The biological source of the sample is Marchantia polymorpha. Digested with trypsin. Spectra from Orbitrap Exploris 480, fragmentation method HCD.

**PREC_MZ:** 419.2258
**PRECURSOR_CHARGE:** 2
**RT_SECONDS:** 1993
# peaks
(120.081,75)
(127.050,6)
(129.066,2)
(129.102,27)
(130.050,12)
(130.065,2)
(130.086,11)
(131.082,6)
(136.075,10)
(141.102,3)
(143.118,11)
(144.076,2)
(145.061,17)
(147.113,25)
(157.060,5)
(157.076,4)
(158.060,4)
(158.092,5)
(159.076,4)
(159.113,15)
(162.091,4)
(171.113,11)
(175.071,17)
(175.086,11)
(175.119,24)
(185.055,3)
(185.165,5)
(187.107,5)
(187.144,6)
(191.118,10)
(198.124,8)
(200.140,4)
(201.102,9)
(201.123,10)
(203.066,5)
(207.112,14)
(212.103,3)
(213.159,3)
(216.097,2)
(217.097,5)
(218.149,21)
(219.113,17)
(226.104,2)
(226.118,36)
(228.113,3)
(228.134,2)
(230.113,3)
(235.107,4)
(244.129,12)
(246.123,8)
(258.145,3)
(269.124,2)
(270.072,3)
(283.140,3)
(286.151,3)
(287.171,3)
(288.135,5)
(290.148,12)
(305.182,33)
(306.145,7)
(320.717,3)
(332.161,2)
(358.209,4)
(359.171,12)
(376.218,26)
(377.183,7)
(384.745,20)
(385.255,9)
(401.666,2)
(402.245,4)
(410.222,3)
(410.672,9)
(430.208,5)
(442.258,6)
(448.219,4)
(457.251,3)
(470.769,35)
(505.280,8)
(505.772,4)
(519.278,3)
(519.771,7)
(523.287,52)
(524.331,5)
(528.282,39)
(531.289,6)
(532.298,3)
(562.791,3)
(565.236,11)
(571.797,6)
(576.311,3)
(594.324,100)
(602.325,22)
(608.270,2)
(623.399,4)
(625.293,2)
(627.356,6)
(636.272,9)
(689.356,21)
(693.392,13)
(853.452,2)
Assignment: GSVAFASAK (almost certain, 99%)
Modified residues: none
Chemical formula: C37H60N10O12
Theoretical neutral mass: 836.4392 Da
Precursor mass error: -2.6 ppm
Matched intensity: 57%
Cleavages seen: 7 of 8
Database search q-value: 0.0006
Protein match: Uncharacterized protein (AXG93_163s1270, A0A176VCA7)
Observed mass: 836.437 Da
Residues the ladder does not order: G1-S2
What each peak is:
120.081	imm. F
127.050	b2-H2O
129.102	y1-H2O
130.086	y1-NH3
131.082	int. AS-CO
143.118	int. VA-CO
145.061	b2
147.113	y1
159.076	int. AS
159.113	int. SV-CO
171.113	int. VA
187.107	int. SV
191.118	int. AF-CO
200.140	y2-H2O
201.123	y2-NH3
212.103	int. ASA-H2O
218.149	y2
219.113	int. AF
226.118	b3-H2O
230.113	int. ASA
244.129	b3
258.145	int. SVA
287.171	y3-H2O
288.135	int. FAS-H2O
290.148	int. AFA
305.182	y3
306.145	int. FAS
358.209	y4-H2O
376.218	y4
377.183	int. AFAS
410.222	precursor-H2O^2+
505.280	y5-H2O
523.287	y5
576.311	y6-H2O
594.324	y6
693.392	y7